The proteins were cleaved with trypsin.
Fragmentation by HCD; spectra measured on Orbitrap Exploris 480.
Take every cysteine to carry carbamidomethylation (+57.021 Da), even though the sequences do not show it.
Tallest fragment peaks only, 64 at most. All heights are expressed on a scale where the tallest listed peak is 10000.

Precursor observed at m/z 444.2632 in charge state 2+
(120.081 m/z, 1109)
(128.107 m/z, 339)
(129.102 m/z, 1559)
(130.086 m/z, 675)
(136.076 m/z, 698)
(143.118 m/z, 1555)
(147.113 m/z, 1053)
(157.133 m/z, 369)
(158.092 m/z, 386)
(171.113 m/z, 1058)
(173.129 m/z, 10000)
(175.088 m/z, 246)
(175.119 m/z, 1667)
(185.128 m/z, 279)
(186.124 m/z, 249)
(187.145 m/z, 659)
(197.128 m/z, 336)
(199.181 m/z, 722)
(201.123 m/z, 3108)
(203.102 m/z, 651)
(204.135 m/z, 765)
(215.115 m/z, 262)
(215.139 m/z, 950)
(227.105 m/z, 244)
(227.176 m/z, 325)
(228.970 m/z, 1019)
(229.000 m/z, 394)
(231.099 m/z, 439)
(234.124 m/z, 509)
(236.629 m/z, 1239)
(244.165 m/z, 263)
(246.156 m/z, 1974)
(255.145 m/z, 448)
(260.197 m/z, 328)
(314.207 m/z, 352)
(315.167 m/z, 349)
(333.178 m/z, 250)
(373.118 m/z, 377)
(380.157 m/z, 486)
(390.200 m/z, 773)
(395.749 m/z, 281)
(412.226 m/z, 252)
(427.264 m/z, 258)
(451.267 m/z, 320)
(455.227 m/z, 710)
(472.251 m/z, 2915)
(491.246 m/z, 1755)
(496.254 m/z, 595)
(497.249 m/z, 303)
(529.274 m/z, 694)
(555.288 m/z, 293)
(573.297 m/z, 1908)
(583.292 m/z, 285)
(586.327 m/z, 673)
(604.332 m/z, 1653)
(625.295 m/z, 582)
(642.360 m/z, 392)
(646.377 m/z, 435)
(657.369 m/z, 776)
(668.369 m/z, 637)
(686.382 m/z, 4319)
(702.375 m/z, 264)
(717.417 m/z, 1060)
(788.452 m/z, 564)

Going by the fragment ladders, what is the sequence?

Precursor neutral mass is 886.512 Da (m/z 444.2632, charge state 2+).

Starting from water plus a proton (19.018), the y series reads from the C-terminus:
y1 147.113: +128.095 = K
y2 204.135: +57.022 = G
y3 333.178: +129.043 = E
y4 390.200: +57.022 = G
y5 491.246: +101.046 = T
y6 604.332: +113.086 = L/I
y7 717.417: +113.085 = L/I
y8 788.452: +71.035 = A
Last y -> MH+ (whole peptide): 99.07 = V

For the matched peptide, VAILTGEGK, the calculated mass is 886.512 Da. The ladders do not distinguish L from I.

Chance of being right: 99%
Labelled peaks: 129.10: y1-H2O | 130.09: y1-NH3 | 143.12: a2 | 147.11: y1 | 171.11: b2 | 186.12: y2-H2O | 204.14: y2 | 315.17: y3-H2O | 333.18: y3 | 390.20: y4 | 491.25: y5 | 586.33: y6-H2O | 604.33: y6 | 717.42: y7 | 788.45: y8
Probably mixed in: SILTPEAR (2+, m/z 443.75): 175.12: y1 | 201.12: b2 | 246.16: y2 | 314.21: b3 | 472.25: y4 | 573.30: y5 | 686.38: y6